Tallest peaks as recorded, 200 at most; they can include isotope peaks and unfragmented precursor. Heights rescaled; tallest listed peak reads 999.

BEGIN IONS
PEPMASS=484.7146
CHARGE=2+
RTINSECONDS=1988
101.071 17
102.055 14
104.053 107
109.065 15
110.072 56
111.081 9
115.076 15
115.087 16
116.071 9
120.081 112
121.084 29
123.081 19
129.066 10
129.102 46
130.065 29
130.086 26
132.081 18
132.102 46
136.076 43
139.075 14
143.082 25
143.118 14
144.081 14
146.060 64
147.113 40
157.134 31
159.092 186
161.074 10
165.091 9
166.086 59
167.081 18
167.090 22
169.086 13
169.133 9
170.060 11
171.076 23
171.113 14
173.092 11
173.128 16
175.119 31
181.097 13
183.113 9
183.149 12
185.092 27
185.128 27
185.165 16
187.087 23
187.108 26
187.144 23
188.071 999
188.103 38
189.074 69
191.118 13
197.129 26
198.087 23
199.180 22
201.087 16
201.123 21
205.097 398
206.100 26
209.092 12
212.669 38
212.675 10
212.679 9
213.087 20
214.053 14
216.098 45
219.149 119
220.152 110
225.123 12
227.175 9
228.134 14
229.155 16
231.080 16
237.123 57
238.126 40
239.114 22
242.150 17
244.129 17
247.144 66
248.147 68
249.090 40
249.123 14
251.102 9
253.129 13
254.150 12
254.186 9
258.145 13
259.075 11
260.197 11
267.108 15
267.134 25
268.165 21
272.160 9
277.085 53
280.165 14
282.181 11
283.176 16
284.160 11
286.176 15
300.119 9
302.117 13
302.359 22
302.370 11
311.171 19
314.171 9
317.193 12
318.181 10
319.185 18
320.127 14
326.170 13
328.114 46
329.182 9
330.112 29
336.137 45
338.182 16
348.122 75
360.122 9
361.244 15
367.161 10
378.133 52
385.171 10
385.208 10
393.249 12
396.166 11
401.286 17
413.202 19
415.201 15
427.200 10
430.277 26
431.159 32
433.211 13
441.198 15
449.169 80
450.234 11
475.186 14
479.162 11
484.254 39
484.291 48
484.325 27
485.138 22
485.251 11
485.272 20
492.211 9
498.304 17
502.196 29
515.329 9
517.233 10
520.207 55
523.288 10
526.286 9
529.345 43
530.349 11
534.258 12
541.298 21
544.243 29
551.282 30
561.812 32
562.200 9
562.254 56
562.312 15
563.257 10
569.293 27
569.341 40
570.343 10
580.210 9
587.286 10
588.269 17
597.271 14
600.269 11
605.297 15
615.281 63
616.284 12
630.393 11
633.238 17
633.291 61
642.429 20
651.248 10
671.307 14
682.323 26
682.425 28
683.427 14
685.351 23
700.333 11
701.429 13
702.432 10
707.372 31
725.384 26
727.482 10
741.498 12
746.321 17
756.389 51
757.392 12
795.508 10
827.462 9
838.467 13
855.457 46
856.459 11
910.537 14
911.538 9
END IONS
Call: LATM[Oxidation]EAMW - high
Modified residues: oxidation on M4
Calculated monoisotopic mass: 967.4143 Da
Error: +0.3 ppm
Share of listed intensity explained: 24%
Observed mass: 967.415 Da
Termini: one end was not made by the enzyme
Stretches of unproven order: L1-A2
Fragment annotation:
205.097 y1
159.092 Imm-W
104.053 Imm-M
449.169 ATM[Oxidation]E internal
348.122 M[Oxidation]EA internal
615.281 b6-H2O
633.291 b6
562.254 b5
378.133 TM[Oxidation]E internal
336.137 y2
157.134 a2
330.112 M[Oxidation]EA-H2O internal
544.243 b5-H2O
569.293 b6-CH4SO
185.128 b2
206.100 y1 M+1
187.087 y1-H2O
268.165 b3-H2O
746.321 b7-H2O
605.297 a6
415.201 b4-H2O
286.176 b3
102.055 Imm-E
320.127 ATM[Oxidation] internal
302.117 ATM[Oxidation]-H2O internal
433.211 b4
534.258 a5
616.284 b6-H2O M+1
479.162 M[Oxidation]EAM internal
700.333 b7-CH4SO
563.257 b5 M+1
360.122 TM[Oxidation]E-H2O internal

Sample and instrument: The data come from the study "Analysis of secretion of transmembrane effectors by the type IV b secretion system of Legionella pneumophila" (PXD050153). Source organism: Legionella pneumophila. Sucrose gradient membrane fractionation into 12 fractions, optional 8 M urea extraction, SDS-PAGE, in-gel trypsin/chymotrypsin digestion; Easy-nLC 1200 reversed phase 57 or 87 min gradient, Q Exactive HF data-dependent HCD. Protein digestion was performed with trypsin. Tandem mass spectra were obtained by HCD.